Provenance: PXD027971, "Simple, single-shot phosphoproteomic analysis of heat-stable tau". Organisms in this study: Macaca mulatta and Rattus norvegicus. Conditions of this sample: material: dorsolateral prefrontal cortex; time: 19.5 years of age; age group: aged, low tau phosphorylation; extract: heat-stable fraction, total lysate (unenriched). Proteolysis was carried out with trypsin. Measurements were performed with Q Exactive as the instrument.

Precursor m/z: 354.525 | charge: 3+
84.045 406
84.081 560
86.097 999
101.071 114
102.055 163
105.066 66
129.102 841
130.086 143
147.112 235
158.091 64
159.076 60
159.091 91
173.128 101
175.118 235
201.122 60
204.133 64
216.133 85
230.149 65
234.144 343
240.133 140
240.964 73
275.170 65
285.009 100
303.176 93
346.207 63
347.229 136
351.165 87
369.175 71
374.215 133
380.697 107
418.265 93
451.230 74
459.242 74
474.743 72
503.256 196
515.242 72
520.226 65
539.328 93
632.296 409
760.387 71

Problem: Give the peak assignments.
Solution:
- 175.118: y1 +R
- 303.176: y3 +AG
- 374.215: y4 +A
- 503.256: y5 +E
- 632.296: y6 +E
- 760.387: y7 +K
- 380.697: y7²⁺
- 474.743: y9²⁺ +ST
- 201.122: b2 +LS
- 158.091: y1-NH3
- 173.128: a2
- 84.045: imm. E-H2O
- 84.081: imm. K-NH3
- 86.097: imm. L/I
- 102.055: imm. E

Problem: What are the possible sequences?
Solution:
1. LSTKEEAAGR	99%

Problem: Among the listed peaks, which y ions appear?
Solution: y1, y3, y4, y5, y6, y7 and y9.

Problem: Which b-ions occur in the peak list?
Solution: b2.

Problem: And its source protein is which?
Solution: Microtubule associated protein 1A (MAP1A, F6VXP6, Macaca mulatta), residues 2187 to 2196; it is shared, with other genes numbering 1.